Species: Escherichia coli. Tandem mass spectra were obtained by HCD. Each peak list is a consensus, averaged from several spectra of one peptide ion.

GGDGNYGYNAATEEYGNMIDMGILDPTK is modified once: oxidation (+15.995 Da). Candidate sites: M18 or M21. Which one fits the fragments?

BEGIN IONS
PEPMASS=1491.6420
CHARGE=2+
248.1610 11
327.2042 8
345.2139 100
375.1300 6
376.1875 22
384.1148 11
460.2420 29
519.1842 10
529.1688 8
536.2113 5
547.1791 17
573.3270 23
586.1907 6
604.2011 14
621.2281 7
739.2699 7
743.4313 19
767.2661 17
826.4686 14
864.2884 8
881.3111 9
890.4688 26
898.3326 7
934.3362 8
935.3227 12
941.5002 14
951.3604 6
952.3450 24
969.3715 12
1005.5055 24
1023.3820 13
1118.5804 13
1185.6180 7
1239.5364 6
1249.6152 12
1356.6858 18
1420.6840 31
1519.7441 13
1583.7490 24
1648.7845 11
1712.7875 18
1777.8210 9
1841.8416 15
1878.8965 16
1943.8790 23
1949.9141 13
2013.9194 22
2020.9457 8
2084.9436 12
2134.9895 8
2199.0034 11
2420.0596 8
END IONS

Modification site M21, peptide GGDGNYGYNAATEEYGNMIDM(+15.99)GILDPTK. The observation of y_8 at 890.4688 and y_10 at 1118.5804 is consistent with M21 and inconsistent with M18.

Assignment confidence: 99%
Fragment assignments: y_2 (248.1610), y_3-H2O (327.2042), y_3 (345.2139), b_5-NH3 (384.1148), y_4 (460.2420), b_6-NH3 (547.1791), y_5 (573.3270), b_7-NH3 (604.2011), b_7 (621.2281), y_7 (743.4313), b_8-NH3 (767.2661), y_8-CH4SO (826.4686), b_9-NH3 (881.3111), y_8 (890.4688), b_9 (898.3326), y_9-CH4SO (941.5002), b_10-H2O (951.3604), b_10-NH3 (952.3450), b_10 (969.3715), b_11-NH3 (1023.3820), y_10 (1118.5804), y_11-CH4SO (1185.6180), y_11 (1249.6152), y_13-CH4SO (1356.6858), y_13 (1420.6840), y_14-CH4SO (1519.7441), y_14 (1583.7490), y_15-CH4SO (1648.7845), y_15 (1712.7875), y_16-CH4SO (1777.8210), y_16 (1841.8416), y_17-CH4SO (1878.8965), y_18-CH4SO (1949.9141), y_18 (2013.9194), y_19-CH4SO (2020.9457), y_19 (2084.9436), y_20-CH4SO (2134.9895), y_20 (2199.0034)